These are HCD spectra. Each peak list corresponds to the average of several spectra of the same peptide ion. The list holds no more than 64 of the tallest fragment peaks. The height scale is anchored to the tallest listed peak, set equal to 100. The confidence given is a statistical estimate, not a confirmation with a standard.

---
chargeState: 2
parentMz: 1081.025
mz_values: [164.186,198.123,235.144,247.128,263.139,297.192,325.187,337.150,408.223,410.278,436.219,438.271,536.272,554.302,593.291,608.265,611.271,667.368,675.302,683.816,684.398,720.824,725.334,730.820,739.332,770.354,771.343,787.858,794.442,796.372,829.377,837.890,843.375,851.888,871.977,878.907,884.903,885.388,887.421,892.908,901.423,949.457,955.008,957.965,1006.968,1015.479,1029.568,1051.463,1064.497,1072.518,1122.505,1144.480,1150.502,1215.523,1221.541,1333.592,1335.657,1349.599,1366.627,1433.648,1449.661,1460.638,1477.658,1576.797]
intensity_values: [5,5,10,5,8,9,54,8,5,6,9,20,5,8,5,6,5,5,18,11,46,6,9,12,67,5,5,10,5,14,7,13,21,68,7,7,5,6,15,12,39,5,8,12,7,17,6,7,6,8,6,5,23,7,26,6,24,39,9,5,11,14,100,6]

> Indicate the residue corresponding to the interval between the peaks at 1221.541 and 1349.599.
The gap comes to 128.058. The residue that fits is glutamine (Q), residue mass 128.059.

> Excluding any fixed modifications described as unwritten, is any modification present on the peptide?
Yes, namely carbamidomethylation on H9.

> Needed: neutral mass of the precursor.
The value is 2160.035 Da, the product of (m/z − 1.00728) and 2.

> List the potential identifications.
* VYAGNEHNH[+57.0215]AAQQPQVLDI, probability 0.99

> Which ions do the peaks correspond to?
{"b13": 1477.66, "b15^2": 851.89, "b13^2": 739.33, "internal PQV": 325.19, "y6": 684.40, "b16^2": 901.42, "b12": 1349.60, "b11": 1221.54, "b10": 1150.50, "b15-17^2": 843.38, "internal PQVL": 438.27, "b12^2": 675.30, "b18^2": 1015.48, "b13-17": 1460.64, "b17^2": 957.97, "b16-17^2": 892.91, "b13-17^2": 730.82, "a13": 1449.66, "b14^2": 787.86, "a2": 235.14, "precursor-17^2": 1072.52, "b2": 263.14, "b18-17^2": 1006.97, "b8": 885.39, "a10": 1122.51, "b11^2": 611.27, "b17-17^2": 949.46, "b7": 771.34, "y7-18": 794.44, "y6-17": 667.37, "y2": 247.13}